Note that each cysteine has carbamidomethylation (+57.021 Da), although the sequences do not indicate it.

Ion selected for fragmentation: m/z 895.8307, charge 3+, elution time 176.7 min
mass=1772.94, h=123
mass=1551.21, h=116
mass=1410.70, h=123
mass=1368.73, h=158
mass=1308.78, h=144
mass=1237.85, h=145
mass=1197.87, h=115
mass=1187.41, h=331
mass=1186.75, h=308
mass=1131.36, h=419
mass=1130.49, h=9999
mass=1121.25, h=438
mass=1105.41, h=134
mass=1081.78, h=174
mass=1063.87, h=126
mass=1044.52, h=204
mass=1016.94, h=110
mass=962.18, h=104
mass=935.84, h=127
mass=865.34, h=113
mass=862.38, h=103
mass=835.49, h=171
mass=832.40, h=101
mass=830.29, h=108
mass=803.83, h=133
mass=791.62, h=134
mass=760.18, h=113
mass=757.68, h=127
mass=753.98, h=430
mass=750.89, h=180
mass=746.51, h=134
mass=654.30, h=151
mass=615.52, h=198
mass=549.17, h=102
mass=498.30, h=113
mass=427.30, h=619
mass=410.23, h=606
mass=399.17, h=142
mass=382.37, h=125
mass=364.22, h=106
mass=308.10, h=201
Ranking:
  AGANLPEEQLGALIAGTHTLLQQALR (90%)
Modifications: none; Error: +3.5 ppm; Share of listed intensity explained: 69%; Bonds covered: 3 of 25; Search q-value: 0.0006; Source protein: COMM domain-containing protein 5 (COMMD5, Q5E9K1); Residues: 73-98; Organism: Bos taurus; Precursor neutral mass: 2684.470 Da; Stretches of unproven order: A1-N4, P6-L21, Q22-R26
Annotation: {"y5²⁺": 308.10, "y21²⁺": 1130.49, "y22²⁺": 1186.75, "b5": 427.30, "y21-H2O²⁺": 1121.25, "b5-NH3": 410.23}

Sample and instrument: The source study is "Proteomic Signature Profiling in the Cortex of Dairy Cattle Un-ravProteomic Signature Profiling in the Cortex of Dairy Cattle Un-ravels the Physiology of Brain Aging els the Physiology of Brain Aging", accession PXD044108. The sample originates from Bos taurus. Label-free shotgun proteomics of brain cortex from adult and aged dairy cattle to find proteins that change with aging. Five adult and five aged animals were compared, each run in technical duplicate. Recorded for this sample: material: brain cortex; health: healthy; treatment: aged (16-24 years). The sample was digested using trypsin. Recorded with CID fragmentation (instrument: LTQ Orbitrap). Fragment masses are of low resolution, good to about 0.5 m/z.